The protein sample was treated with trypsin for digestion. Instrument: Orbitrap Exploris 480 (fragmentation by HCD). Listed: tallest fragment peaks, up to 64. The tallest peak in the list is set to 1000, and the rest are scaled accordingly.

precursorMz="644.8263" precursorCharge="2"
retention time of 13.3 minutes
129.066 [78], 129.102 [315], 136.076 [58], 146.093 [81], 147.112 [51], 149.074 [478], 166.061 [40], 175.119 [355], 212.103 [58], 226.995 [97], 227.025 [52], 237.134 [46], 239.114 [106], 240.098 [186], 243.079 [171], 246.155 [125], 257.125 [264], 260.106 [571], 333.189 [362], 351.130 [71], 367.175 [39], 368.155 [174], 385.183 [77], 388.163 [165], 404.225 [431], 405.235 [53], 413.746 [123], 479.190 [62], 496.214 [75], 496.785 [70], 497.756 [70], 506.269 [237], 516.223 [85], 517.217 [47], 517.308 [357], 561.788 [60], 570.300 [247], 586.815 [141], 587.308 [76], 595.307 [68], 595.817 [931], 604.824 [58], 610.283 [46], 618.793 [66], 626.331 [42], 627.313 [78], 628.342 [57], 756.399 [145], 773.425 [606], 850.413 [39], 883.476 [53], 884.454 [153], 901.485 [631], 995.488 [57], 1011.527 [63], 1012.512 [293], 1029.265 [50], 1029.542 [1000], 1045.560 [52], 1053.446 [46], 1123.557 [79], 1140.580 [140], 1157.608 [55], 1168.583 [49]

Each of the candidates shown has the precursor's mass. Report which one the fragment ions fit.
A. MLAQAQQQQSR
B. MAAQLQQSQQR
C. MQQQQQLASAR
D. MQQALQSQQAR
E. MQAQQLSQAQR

Answer: C
Matching b and y ions: 2 for A, 2 for B, 12 for C, 7 for D and 4 for E.

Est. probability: 0.99
Matched peaks: y1 (175.12) | b2-NH3 (243.08) | y2 (246.16) | internal QQ (257.13) | b2 (260.11) | y3 (333.19) | internal QQQ (385.18) | b3 (388.16) | y4 (404.23) | y9-H2O++ (506.27) | b4 (516.22) | y5 (517.31) | y10-H2O++ (570.30) | y6-NH3 (628.34) | y7-NH3 (756.40) | y7 (773.43) | y8-H2O (883.48) | y8-NH3 (884.45) | y8 (901.49) | y9-H2O (1011.53) | y9-NH3 (1012.51) | y9 (1029.54) | y10-NH3 (1140.58) | y10 (1157.61)